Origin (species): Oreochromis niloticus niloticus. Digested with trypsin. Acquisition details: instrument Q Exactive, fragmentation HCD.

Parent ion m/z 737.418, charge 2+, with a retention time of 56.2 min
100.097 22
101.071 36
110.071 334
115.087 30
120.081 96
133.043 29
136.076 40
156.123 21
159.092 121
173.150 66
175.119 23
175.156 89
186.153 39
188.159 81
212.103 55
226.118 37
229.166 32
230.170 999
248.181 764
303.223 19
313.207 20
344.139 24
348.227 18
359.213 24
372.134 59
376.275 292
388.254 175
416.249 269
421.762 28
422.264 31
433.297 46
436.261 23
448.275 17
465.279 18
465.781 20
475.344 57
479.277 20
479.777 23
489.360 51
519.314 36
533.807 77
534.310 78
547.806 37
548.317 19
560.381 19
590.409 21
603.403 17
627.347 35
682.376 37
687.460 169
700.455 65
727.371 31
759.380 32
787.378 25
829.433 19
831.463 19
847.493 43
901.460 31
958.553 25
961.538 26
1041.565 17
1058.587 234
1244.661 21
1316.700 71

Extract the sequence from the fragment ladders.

At charge 2+, a precursor m/z of 737.418 gives a neutral mass of 1472.821 Da.

y fragments, read from the C-terminus, starting with one water and one proton (19.018):
y1 376.275: +357.257 = K(+229.16)
y2 489.360: +113.085 = L/I
y3 590.409: +101.049 = T
y4 687.460: +97.051 = P
y5 847.493: +160.033 = C(+57.02)
y6 961.538: +114.045 = N
y7 1058.587: +97.049 = P
The whole peptide (MH+) lies 415.24 above the last y ion, matching W with the terminal +229.16

In the b series, reading runs from the N-terminus and begins at a proton (1.007):
b1 416.249: +415.242 = W with the terminal +229.16
b3 627.347: +211.098 = possibly N + P (order not shown)
b4 787.378: +160.031 = C(+57.02)

The matching peptide is [TMT6plex]-WPNC[Carbamidomethyl]PTLK[TMT6plex]; 1472.822 Da is its calculated mass. Note that the steps do not separate L from I.

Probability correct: 99%
Ions assigned:
133.043,immonium C(cam)
159.092,immonium W
230.170,tag ion
372.134,internal PNC[Carbamidomethyl]
376.275,y1
388.254,a1
416.249,b1
489.360,y2
590.409,y3
627.347,b3
687.460,y4
759.380,a4
787.378,b4
847.493,y5
961.538,y6
1041.565,y7-NH3
1058.587,y7